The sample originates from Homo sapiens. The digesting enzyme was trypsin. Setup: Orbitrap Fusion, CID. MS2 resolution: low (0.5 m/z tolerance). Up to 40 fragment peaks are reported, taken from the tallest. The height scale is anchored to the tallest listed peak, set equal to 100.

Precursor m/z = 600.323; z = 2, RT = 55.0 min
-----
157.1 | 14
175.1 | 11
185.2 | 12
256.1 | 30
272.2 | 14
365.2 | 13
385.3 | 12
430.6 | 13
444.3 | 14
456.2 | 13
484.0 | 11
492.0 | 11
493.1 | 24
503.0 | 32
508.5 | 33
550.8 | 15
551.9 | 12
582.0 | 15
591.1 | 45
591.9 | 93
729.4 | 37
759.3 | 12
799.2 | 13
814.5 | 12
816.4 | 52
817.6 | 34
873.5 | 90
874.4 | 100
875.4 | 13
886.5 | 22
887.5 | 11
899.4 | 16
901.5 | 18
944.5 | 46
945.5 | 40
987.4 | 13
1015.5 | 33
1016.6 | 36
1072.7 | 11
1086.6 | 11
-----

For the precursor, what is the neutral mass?
It is 1198.631 Da, since (m/z − 1.00728) × 2 gives that value.

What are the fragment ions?
175.1 y1 | 759.3 y6 | 816.4 y7 | 873.5 y8 | 944.5 y9 | 1015.5 y10 | 508.5 y10^2 | 1086.6 y11 | 185.2 b2 | 256.1 b3 | 799.2 b9 | 157.1 y1-H2O or a2 | 591.1 precursor-H2O^2 | 817.6 y7 M+1

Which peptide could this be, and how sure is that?
LAAAGGQDDLLR - 0.99

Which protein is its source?
M-phase phosphoprotein 8 (MPHOSPH8, Q99549), residues 607 to 618.

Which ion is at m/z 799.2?
The signal at m/z 799.2 corresponds to b9, namely the first 9 residues (LAAAGGQDD), charge 1+.

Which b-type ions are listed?
b2, b3 and b9.

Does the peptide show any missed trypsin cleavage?
Zero missed sites.